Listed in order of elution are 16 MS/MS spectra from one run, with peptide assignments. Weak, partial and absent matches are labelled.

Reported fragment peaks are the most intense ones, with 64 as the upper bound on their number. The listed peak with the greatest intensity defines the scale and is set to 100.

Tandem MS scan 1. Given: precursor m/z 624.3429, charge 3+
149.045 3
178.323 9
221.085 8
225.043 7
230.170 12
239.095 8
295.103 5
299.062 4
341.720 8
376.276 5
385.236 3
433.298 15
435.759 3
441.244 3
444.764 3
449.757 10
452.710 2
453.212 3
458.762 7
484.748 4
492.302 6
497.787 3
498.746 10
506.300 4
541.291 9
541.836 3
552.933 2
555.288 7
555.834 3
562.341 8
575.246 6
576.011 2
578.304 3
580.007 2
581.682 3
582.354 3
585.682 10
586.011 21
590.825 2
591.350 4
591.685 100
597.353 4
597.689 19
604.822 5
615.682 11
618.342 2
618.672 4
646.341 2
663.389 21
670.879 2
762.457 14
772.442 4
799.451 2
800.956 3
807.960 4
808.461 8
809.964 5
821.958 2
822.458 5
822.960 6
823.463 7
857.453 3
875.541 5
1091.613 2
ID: [TMT6plex]-RRAS[Phospho]SEIVTEGK[TMT6plex], 0.98
Mods: a TMT 6/10/11-plex tag on the N-terminus, phosphorylation on S4 and a TMT 6/10/11-plex tag on K12
Share of listed intensity explained: 51%
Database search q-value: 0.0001
Protein match: Sentrin-specific protease 7 (Senp7, Q8BUH8)
Location: 9-20
Fragment matches:
591.685: parent-H3PO4(3+)
663.389: y4
433.298: y2
762.457: y5
230.170: cleaved tag
449.757: b6-H3PO4(2+)
498.746: b6(2+)
562.341: y3
341.720: b4-H3PO4(2+)
555.288: b7(2+)
875.541: y6
376.276: y1
604.822: b8(2+)
618.672: parent-NH3(3+)
506.300: b7-H3PO4(2+)
555.834: b8-H3PO4(2+)
385.236: b5-H3PO4(2+)
1091.613: y8
618.342: parent-H2O(3+)
646.341: b9-H2O(2+)
670.879: b10-H3PO4(2+)

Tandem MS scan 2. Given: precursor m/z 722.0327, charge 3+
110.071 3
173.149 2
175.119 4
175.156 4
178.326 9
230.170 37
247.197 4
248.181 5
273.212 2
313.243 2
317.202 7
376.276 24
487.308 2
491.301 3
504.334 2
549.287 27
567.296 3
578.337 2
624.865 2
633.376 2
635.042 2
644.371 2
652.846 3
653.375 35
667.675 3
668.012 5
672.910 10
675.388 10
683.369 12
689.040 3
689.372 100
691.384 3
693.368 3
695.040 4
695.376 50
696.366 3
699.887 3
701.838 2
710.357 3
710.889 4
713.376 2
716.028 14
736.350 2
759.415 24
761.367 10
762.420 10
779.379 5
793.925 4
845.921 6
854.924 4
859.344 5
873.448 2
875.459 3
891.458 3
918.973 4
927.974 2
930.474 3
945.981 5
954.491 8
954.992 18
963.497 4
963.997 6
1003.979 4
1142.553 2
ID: [TMT6plex]-SYS[Phospho]PDGK[TMT6plex]ESPSDK[TMT6plex], 0.99
Mods: a TMT 6/10/11-plex tag on the N-terminus, phosphorylation on S3, a TMT 6/10/11-plex tag on K7 and a TMT 6/10/11-plex tag on K13
Share of listed intensity explained: 63%
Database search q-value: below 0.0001
Fragment matches:
689.372: parent-H3PO4(3+)
230.170: cleaved tag
653.375: y8(2+)
549.287: b3-H3PO4
376.276: y1
759.415: y10(2+)
716.028: parent-H2O(3+)
761.367: b5-H3PO4
762.420: y5
675.388: y4
317.202: b1
845.921: b12-H3PO4(2+)
859.344: b5
793.925: y11-H3PO4(2+)
710.889: y9(2+)
696.366: b9-H3PO4(2+)
875.459: y12-H3PO4(2+)
652.846: b8-H3PO4(2+)
491.301: y2
891.458: y6
644.371: y8-H2O(2+)
487.308: K[TMT6plex]E internal
624.865: y7(2+)
873.448: y6-H2O
701.838: b8(2+)
578.337: y3
736.350: b9-H2O(2+)

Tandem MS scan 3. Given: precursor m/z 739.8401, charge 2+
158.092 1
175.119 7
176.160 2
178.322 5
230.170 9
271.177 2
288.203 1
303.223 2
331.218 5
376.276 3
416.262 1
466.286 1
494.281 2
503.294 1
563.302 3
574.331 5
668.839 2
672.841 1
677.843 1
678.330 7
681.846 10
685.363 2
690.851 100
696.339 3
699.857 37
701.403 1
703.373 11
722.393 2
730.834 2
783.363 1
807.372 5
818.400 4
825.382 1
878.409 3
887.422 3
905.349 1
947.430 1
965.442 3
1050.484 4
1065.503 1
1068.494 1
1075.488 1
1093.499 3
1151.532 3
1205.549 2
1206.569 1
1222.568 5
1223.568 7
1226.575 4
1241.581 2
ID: [TMT6plex]-TYS[Phospho]DEASQLR, 0.99
Mods: a TMT 6/10/11-plex tag on the N-terminus and phosphorylation on S3
Share of listed intensity explained: 66%
Protein match: Rab11 family-interacting protein 5 (Rab11fip5, Q8R361)
Location: 305-314
Fragment matches:
690.851: parent-H3PO4(2+)
703.373: y6
230.170: cleaved tag
175.119: y1
678.330: b4-H3PO4
331.218: b1
574.331: y5
807.372: b5-H3PO4
1050.484: y9-H3PO4
818.400: y7
563.302: b3-H3PO4
878.409: b6-H3PO4
1093.499: b8-H3PO4
887.422: y8-H3PO4
965.442: b7-H3PO4
494.281: b2
685.363: y6-H2O
303.223: a1
271.177: y2-NH3
730.834: parent-H2O(2+)
288.203: y2
905.349: b5
466.286: a2
158.092: y1-NH3
503.294: y4
416.262: y3

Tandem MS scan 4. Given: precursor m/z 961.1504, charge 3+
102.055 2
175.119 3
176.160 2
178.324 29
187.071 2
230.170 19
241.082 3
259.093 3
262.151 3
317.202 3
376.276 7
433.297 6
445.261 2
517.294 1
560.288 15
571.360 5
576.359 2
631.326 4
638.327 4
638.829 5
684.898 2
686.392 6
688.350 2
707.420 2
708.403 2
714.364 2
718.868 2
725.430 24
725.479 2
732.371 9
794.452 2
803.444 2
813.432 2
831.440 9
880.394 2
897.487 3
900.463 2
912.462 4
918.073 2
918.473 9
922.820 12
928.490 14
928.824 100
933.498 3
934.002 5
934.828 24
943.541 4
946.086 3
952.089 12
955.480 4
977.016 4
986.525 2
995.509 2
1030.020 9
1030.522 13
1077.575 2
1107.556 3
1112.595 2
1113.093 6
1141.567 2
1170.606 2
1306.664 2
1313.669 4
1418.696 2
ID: [TMT6plex]-SQDATVSPGSEQSEK[TMT6plex]S[Phospho]PGPIVSR, 0.99
Mods: a TMT 6/10/11-plex tag on the N-terminus, a TMT 6/10/11-plex tag on K15 and phosphorylation on S16
Share of listed intensity explained: 41%
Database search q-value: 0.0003
Protein match: Zinc finger C3HC-type protein 1 (Zc3hc1, Q80YV2)
Location: 328-350
Fragment matches:
725.430: y7
230.170: cleaved tag
560.288: b3
928.490: parent-H3PO4(3+)
1030.522: b16-H3PO4(2+) 13C
831.440: b6
918.473: b7
732.371: b5
1030.020: b16-H3PO4(2+)
571.360: y5
934.002: y16-H3PO4(2+) 13C
631.326: b4
977.016: y17-H3PO4(2+)
955.480: parent-NH3(3+)
175.119: y1
262.151: y2
933.498: y16-H3PO4(2+)
317.202: b1
714.364: b5-H2O
813.432: b6-H2O
576.359: y9-H3PO4(2+)
900.463: b7-H2O
1141.567: b10-H2O
794.452: y8-H3PO4
445.261: b2
102.055: imm. E
803.444: a6
707.420: y7-H2O
1112.595: y20-H3PO4(2+)
995.509: b15(2+)
708.403: y7-NH3

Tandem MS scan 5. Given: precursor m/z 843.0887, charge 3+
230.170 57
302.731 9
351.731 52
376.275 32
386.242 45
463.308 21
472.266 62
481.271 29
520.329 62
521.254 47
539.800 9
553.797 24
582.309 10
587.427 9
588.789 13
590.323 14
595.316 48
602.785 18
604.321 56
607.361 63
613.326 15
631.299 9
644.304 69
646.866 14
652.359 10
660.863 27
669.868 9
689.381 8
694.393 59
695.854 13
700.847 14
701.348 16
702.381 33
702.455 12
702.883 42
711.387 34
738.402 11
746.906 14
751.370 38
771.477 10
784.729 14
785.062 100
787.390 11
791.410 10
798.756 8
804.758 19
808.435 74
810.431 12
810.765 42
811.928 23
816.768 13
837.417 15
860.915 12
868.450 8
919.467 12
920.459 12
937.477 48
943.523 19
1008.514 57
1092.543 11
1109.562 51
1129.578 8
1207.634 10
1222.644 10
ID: [TMT6plex]-K[TMT6plex]DS[Phospho]GDYTITAENSSGSK[TMT6plex], 0.99
Mods: a TMT 6/10/11-plex tag on the N-terminus, a TMT 6/10/11-plex tag on K1, phosphorylation on S3 and a TMT 6/10/11-plex tag on K17
Share of listed intensity explained: 69%
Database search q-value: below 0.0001
Protein match: Titin (Ttn, A2ASS6)
Location: 21150-21166
Fragment matches:
808.435: y6
644.304: b7-H2O(2+)
607.361: y4
520.329: y3
472.266: b5-H3PO4(2+)
694.393: y5
230.170: cleaved tag
1008.514: y8
604.321: b7-H3PO4(2+)
351.731: b2(2+)
1109.562: y9
937.477: y7
521.254: b5(2+)
386.242: b3-H3PO4(2+)
751.370: b9-H2O(2+)
711.387: b9-H3PO4(2+)
376.275: y1
660.863: b8-H3PO4(2+)
553.797: b6-H3PO4(2+)
463.308: y2
943.523: b5-H3PO4
602.785: b6(2+)
701.348: b8-H2O(2+) 13C
837.417: parent-NH3(3+)
700.847: b8-H2O(2+)
746.906: b10-H3PO4(2+)
702.455: b2
920.459: y7-NH3
810.431: parent-H3PO4(3+)
919.467: y7-H2O
1092.543: y9-NH3
1222.644: y10
791.410: y6-NH3
771.477: b3-H3PO4
1207.634: b7-H3PO4
587.427: b1
868.450: b12-H3PO4(2+)

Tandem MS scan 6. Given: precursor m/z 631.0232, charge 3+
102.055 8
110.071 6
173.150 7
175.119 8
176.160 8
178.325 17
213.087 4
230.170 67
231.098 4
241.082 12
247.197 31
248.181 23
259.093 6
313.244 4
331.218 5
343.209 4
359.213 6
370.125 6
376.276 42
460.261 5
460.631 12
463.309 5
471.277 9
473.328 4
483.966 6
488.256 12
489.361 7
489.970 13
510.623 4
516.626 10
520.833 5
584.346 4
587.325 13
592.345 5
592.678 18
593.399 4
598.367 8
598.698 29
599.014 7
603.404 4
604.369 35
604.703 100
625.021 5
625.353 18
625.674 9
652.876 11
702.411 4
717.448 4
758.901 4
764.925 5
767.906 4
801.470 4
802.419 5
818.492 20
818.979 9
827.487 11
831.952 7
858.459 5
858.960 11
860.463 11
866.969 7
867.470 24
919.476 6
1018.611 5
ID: [TMT6plex]-EEVSQY[Phospho]LK[TMT6plex]K[TMT6plex], 0.95
Mods: a TMT 6/10/11-plex tag on the N-terminus, phosphorylation on Y6, a TMT 6/10/11-plex tag on K8 and a TMT 6/10/11-plex tag on K9
Share of listed intensity explained: 27%
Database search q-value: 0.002
Protein match: Putative peptidyl-tRNA hydrolase PTRHD1 (Ptrhd1, D3Z4S3)
Location: 127-135
Fragment matches:
230.170: cleaved tag
376.276: y1
625.353: parent-NH3(3+)
587.325: b3
488.256: b2
652.876: y6(2+)
102.055: imm. E
598.367: parent-H3PO4(3+)
359.213: b1
460.261: a2
802.419: b5
625.021: parent-H2O(3+)
331.218: a1
702.411: y7(2+)

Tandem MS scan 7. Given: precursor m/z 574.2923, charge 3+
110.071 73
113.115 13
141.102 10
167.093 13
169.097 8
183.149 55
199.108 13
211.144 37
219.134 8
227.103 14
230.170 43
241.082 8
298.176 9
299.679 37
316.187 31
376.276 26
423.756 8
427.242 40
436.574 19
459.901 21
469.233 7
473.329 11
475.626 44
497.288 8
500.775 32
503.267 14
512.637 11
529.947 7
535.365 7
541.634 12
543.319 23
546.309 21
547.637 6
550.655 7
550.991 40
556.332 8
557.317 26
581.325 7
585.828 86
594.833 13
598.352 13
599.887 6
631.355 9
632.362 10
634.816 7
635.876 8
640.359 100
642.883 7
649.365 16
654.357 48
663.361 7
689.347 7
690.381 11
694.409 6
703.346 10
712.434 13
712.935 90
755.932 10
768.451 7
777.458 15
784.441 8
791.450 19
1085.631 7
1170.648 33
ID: [TMT6plex]-RPDLYGS[Phospho]LGHPLS, 0.99
Mods: a TMT 6/10/11-plex tag on the N-terminus and phosphorylation on S7
Share of listed intensity explained: 36%
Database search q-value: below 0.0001
Protein match: Deaminated glutathione amidase (Nit1, Q8VDK1)
Location: 311-323
Fragment matches:
585.828: b9-H3PO4(2+)
110.071: imm. H
654.357: b10-H3PO4(2+)
230.170: cleaved tag
299.679: b3(2+)
1170.648: b9-H3PO4
500.775: b7-H3PO4(2+)
316.187: y3
557.317: b8-H3PO4(2+)
598.352: b3
541.634: parent-H3PO4(3+)
703.346: b10(2+)
298.176: y3-H2O
219.134: y2
581.325: b3-NH3
634.816: b9(2+)
694.409: b4-NH3

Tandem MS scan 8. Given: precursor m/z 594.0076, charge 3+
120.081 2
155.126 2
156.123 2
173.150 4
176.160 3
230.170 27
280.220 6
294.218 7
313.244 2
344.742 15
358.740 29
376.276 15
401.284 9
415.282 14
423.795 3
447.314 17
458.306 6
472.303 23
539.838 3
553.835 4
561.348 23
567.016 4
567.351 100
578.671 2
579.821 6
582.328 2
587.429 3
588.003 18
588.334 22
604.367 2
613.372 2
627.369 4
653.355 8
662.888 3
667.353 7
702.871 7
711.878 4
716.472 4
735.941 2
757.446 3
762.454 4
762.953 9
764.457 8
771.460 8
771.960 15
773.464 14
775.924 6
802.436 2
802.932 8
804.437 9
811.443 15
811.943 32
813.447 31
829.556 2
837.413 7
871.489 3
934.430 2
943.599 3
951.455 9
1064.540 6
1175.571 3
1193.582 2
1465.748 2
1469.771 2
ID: [TMT6plex]-K[TMT6plex]ELNY[Phospho]FAK[TMT6plex], 0.99
Mods: a TMT 6/10/11-plex tag on the N-terminus, a TMT 6/10/11-plex tag on K1, phosphorylation on Y5 and a TMT 6/10/11-plex tag on K8
Share of listed intensity explained: 41%
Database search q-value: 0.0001
Protein match: Phosphoglycerate kinase 1 (Pgk1, P09411)
Location: 192-199
Fragment matches:
358.740: b2(2+)
230.170: cleaved tag
561.348: parent-H3PO4(3+)
472.303: b4(2+)
588.334: parent-NH3(3+)
588.003: parent-H2O(3+)
447.314: y2
376.276: y1
415.282: b3(2+)
951.455: y5
667.353: b6(2+)
837.413: y4
702.871: b7(2+)
294.218: b1(2+)
1064.540: y6
716.472: b2
587.429: b1
1175.571: y7-H2O
943.599: b4
829.556: b3
1193.582: y7
934.430: y5-NH3
120.081: imm. F

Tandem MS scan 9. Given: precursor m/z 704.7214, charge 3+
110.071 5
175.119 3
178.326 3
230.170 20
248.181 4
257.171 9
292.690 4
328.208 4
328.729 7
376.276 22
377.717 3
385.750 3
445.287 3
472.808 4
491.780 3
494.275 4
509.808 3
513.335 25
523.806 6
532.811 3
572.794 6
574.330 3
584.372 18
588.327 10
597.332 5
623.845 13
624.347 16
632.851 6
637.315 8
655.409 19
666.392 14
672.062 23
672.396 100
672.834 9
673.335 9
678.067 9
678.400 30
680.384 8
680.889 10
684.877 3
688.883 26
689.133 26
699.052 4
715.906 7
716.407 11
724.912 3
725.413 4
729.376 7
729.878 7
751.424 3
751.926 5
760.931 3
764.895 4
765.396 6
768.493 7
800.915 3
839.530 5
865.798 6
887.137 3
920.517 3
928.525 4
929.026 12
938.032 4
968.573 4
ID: [TMT6plex]-K[TMT6plex]S[Phospho]NFEEALAAHK[TMT6plex], 0.99
Mods: a TMT 6/10/11-plex tag on the N-terminus, a TMT 6/10/11-plex tag on K1, phosphorylation on S2 and a TMT 6/10/11-plex tag on K12
Share of listed intensity explained: 53%
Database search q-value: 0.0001
Protein match: Protein disulfide-isomerase (P4hb, P09103)
Location: 33-44
Fragment matches:
513.335: y2
672.062: parent-H3PO4(3+)
376.276: y1
230.170: cleaved tag
655.409: y4
584.372: y3
624.347: b7-H3PO4(2+) 13C
623.845: b7-H3PO4(2+)
716.407: b9-H3PO4(2+) 13C
680.889: b8-H3PO4(2+) 13C
588.327: b6-H3PO4(2+)
673.335: b7(2+) 13C
672.834: b7(2+)
257.171: y2(2+)
637.315: b6(2+)
680.384: b8-H3PO4(2+)
729.878: b8(2+) 13C
328.729: b2-H3PO4(2+)
768.493: y5
729.376: b8(2+)
715.906: b9-H3PO4(2+)
765.396: b9(2+) 13C
572.794: b5(2+)
523.806: b5-H3PO4(2+)
110.071: imm. H
839.530: y6
751.926: b10-H3PO4(2+) 13C
764.895: b9(2+)
968.573: y7
292.690: y3(2+)
699.052: parent-NH3(3+)
328.208: y4(2+)
751.424: b10-H3PO4(2+)
385.750: b3-H3PO4(2+)
377.717: b2(2+)

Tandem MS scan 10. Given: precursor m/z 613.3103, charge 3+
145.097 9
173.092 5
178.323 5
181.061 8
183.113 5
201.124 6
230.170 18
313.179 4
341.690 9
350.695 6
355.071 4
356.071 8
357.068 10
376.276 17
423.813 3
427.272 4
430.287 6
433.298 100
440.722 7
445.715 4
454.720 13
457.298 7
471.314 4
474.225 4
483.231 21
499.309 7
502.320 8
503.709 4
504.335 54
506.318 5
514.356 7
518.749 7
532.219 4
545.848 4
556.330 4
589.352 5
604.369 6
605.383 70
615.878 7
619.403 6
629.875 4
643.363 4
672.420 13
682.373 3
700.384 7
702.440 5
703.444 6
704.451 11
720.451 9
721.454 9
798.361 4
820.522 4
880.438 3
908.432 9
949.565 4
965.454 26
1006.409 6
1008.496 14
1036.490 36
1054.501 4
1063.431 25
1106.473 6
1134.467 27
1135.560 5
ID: [TMT6plex]-T[Phospho]S[Phospho]SVLEGASLQK[TMT6plex], 0.45; alternatively [TMT6plex]-T[Phospho]SS[Phospho]VLEGSALQK[TMT6plex], 0.10; alternatively [TMT6plex]-TS[Phospho]S[Phospho]VLEGSALQK[TMT6plex], 0.10; alternatively [TMT6plex]-T[Phospho]S[Phospho]SVLEGSALQK[TMT6plex], 0.05; alternatively anything else, 0.30
Fragment matches (best match):
504.335: y2
1036.490: b8-H3PO4
1134.467: b8
965.454: b7-H3PO4
1063.431: b7
230.170: cleaved tag
376.276: y1
704.451: y4
908.432: b6-H3PO4
1006.409: b6
1106.473: a8

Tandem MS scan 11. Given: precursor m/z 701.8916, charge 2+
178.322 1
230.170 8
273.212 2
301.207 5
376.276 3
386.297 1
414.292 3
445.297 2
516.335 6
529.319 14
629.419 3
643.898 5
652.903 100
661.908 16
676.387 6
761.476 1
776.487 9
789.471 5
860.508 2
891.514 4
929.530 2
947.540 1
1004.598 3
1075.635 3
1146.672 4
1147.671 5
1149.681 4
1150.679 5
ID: [TMT6plex]-ALDFIAS[Phospho]K[TMT6plex], 0.99
Mods: a TMT 6/10/11-plex tag on the N-terminus, phosphorylation on S7 and a TMT 6/10/11-plex tag on K8
Share of listed intensity explained: 81%
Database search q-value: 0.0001
Fragment matches:
652.903: parent-H3PO4(2+)
529.319: b3
776.487: y5-H3PO4
230.170: cleaved tag
516.335: y3-H3PO4
676.387: b4
301.207: b1
789.471: b5
891.514: y6-H3PO4
414.292: b2
1004.598: y7-H3PO4
629.419: y4-H3PO4
376.276: y1
860.508: b6
445.297: y2-H3PO4
273.212: a1
929.530: b7-H3PO4
761.476: a5
386.297: a2

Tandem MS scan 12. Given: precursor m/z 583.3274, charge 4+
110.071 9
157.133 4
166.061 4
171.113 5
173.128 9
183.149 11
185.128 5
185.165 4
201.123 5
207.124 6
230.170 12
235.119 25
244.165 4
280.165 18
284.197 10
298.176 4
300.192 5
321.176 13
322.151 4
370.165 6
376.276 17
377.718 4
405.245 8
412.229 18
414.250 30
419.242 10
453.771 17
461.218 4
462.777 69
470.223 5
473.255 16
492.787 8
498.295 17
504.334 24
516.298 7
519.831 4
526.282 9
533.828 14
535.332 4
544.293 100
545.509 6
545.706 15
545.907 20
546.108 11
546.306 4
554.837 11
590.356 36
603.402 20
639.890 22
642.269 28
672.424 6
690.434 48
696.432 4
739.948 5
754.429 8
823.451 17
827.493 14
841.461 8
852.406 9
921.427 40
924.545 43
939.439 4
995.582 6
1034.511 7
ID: [TMT6plex]-SSS[Phospho]APLSLVALAPHSVQK[TMT6plex], 0.40; alternatively [TMT6plex]-SS[Phospho]SAPLSLVALAPHSVQK[TMT6plex], 0.40; alternatively [TMT6plex]-S[Phospho]SSAPLSLVALAPHSVQK[TMT6plex], 0.20
Protein match: Nascent polypeptide-associated complex subunit alpha, muscle-specific form (Naca, P70670)
Location: 128-145
Fragment matches (best match):
544.293: b4-H3PO4
462.777: y6(2+)
690.434: y4
924.545: y6
921.427: b7-H2O
590.356: y9(2+)
414.250: y5(2+)
642.269: b4
235.119: PH internal
504.334: y2
639.890: y10(2+)
603.402: y3
280.165: PLS-H2O internal
376.276: y1
453.771: y6-H2O(2+)
498.295: y7(2+)
473.255: b3-H3PO4
827.493: y5
230.170: cleaved tag
554.837: y8(2+)
419.242: LAPH internal
284.197: LVA internal
852.406: b6
110.071: imm. H
173.128: LS-CO internal
841.461: b7-H3PO4
754.429: b6-H3PO4
405.245: y5-H2O(2+)
1034.511: b8-H2O
995.582: y7
207.124: PH-CO internal
672.424: y4-H2O
201.123: LS internal
185.128: AL internal
739.948: y12(2+)
171.113: VA internal
300.192: SLV internal
157.133: AL-CO internal
696.432: y11(2+)
298.176: PLS internal
939.439: b7
322.151: PHS internal

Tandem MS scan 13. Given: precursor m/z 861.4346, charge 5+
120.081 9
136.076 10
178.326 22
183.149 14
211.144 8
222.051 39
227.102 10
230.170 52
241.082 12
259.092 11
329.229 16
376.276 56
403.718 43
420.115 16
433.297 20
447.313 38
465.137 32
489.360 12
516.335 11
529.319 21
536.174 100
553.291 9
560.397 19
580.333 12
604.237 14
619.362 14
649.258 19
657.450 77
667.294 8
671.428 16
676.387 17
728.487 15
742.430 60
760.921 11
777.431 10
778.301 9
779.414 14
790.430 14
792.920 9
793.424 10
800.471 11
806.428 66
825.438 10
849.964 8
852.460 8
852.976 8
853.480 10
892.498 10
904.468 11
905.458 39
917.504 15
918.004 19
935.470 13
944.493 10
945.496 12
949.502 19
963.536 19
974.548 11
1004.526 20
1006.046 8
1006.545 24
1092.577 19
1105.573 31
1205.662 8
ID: [TMT6plex]-VAEFNNVT[Phospho]PLSEEEVTSVK[TMT6plex]DM[Oxidation]SPSAETEAPLAK[TMT6plex], 0.60; alternatively [TMT6plex]-VAEFNNVTPLSEEEVTSVK[TMT6plex]DM[Oxidation]S[Phospho]PSAETEAPLAK[TMT6plex], 0.10; alternatively [TMT6plex]-VAEFNNVTPLSEEEVTSVK[TMT6plex]DM[Oxidation]SPSAET[Phospho]EAPLAK[TMT6plex], 0.05; alternatively anything else, 0.25
Fragment matches (best match):
657.450: y4
376.276: y1
230.170: cleaved tag
447.313: y2
529.319: b3
560.397: y3
676.387: b4
329.229: y4(2+)
728.487: y5
779.414: y18(3+)
790.430: b5
904.468: b6
120.081: imm. F

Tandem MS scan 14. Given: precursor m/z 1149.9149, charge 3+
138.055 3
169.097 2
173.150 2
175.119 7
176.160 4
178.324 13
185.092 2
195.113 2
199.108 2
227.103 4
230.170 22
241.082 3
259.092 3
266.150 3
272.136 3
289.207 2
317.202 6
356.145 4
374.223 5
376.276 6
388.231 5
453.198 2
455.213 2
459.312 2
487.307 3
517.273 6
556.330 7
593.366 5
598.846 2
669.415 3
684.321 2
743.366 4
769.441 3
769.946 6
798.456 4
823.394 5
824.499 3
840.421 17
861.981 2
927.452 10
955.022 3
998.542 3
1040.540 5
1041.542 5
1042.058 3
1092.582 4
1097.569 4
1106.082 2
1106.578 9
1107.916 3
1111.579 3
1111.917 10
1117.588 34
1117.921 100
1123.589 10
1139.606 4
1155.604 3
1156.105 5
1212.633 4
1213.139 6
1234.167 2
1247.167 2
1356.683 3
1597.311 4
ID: [TMT6plex]-SGLS[Phospho]LEELRIVEGQGQSSEVISPPEEVNR, 0.99
Mods: a TMT 6/10/11-plex tag on the N-terminus and phosphorylation on S4
Share of listed intensity explained: 33%
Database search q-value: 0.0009
Protein match: Kinesin-like protein KIF1B (Kif1b, Q60575)
Location: 1054-1082
Fragment matches:
230.170: cleaved tag
840.421: y7
927.452: y8
175.119: y1
556.330: b4-H3PO4
317.202: b1
517.273: y4
823.394: y7-NH3
388.231: y3
374.223: b2
1041.542: y9 13C
1040.540: y9
798.456: b6-H3PO4
356.145: PEE internal
1139.606: y10
743.366: y6
769.441: b12-H3PO4(2+)
487.307: b3
669.415: b5-H3PO4
272.136: y2-NH3
289.207: a1
459.312: a3
1106.082: b19-H3PO4(2+)
455.213: PEEV internal
453.198: PPEE internal
861.981: b14-H3PO4(2+)
598.846: b9-H3PO4(2+)

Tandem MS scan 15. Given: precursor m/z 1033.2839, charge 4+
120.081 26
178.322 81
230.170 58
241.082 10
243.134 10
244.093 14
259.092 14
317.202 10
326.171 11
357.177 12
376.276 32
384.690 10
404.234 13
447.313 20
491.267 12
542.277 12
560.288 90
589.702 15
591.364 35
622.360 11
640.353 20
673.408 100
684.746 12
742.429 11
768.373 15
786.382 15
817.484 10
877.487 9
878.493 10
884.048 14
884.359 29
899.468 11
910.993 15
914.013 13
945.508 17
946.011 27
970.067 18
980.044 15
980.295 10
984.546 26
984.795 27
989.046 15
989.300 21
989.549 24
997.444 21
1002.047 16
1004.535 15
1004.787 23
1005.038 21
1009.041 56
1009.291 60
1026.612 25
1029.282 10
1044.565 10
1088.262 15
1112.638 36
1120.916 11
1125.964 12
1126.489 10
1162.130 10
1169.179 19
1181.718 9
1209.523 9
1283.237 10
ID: [TMT6plex]-SSSS[Phospho]PELQTLQDILGDLGDK[TMT6plex]IDIGRLS[Phospho]PEAK[TMT6plex], 0.98
Mods: a TMT 6/10/11-plex tag on the N-terminus, phosphorylation on S4, a TMT 6/10/11-plex tag on K20, phosphorylation on S27 and a TMT 6/10/11-plex tag on K31
Share of listed intensity explained: 48%
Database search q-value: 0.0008
Protein match: Tuberin (Tsc2, Q61037)
Location: 1386-1416
Fragment matches:
673.408: y4
560.288: b4-H3PO4
230.170: cleaved tag
1112.638: y17-H3PO4(2+)
591.364: y9-H3PO4(2+)
376.276: y1
884.359: b6
1026.612: y15-H3PO4(2+)
997.444: b7
447.313: y2
640.353: y9(2+)
1169.179: y18-H3PO4(2+)
970.067: y14-H3PO4(2+)
786.382: b6-H3PO4
884.048: y12-H3PO4(2+)
244.093: QD internal
404.234: b2
357.177: LQD internal
491.267: b3
742.429: y5-H3PO4
622.360: y12(3+)
899.468: b7-H3PO4
317.202: b1
243.134: EL internal
1283.237: y20-H3PO4(2+)
1209.523: b9-NH3
1181.718: y9-H3PO4

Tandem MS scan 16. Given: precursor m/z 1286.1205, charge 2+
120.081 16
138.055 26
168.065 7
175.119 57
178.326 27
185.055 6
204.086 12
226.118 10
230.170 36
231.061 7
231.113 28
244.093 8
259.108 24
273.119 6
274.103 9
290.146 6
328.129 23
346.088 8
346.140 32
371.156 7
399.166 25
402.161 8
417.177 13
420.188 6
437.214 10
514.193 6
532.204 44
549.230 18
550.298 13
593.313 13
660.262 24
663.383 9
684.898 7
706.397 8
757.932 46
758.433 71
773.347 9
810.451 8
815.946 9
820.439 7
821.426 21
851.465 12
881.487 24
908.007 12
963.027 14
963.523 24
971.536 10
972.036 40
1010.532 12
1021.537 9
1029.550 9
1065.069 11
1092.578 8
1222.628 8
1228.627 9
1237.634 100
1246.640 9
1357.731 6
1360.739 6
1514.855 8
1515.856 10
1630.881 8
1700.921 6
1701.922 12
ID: [Acetyl]-S[Phospho]FSADQIADFK[TMT6plex]EAFLLFDR, 0.65; alternatively [Acetyl]-SFS[Phospho]ADQIADFK[TMT6plex]EAFLLFDR, 0.30
Fragment matches (best match):
758.433: y10(2+) 13C
175.119: y1
757.932: y10(2+)
532.204: b5-H3PO4
230.170: cleaved tag
346.140: b3-H3PO4
881.487: y7
259.108: b2-H3PO4
963.523: y14-NH3(2+) 13C
660.262: b6-H3PO4
120.081: imm. F
963.027: y14-NH3(2+)
417.177: b4-H3PO4
550.298: y4
1010.532: y8
1701.922: y12 13C
971.536: y14(2+)
437.214: y3
1515.856: y10 13C
663.383: y5
274.103: SAD internal
773.347: b7-H3PO4
810.451: y6
1514.855: y10
402.161: SADQ internal
1700.921: y12
290.146: y2
420.188: y3-NH3
273.119: y2-NH3

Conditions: Origin (species): Mus musculus. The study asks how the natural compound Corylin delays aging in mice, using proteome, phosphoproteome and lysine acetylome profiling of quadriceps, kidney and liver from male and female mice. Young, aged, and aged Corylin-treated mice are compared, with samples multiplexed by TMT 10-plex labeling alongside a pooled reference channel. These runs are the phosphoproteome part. Sample conditions: strain: C57BL/6J; material: quadriceps muscle; extract: TiO2 phosphopeptide enrichment (acetyl-lysine flow-through); sex: male; mixed groups: young, aged, aged + Corylin, pooled reference. Peptides were produced with trypsin as the protease. The mass spectrometer was Orbitrap Fusion Lumos.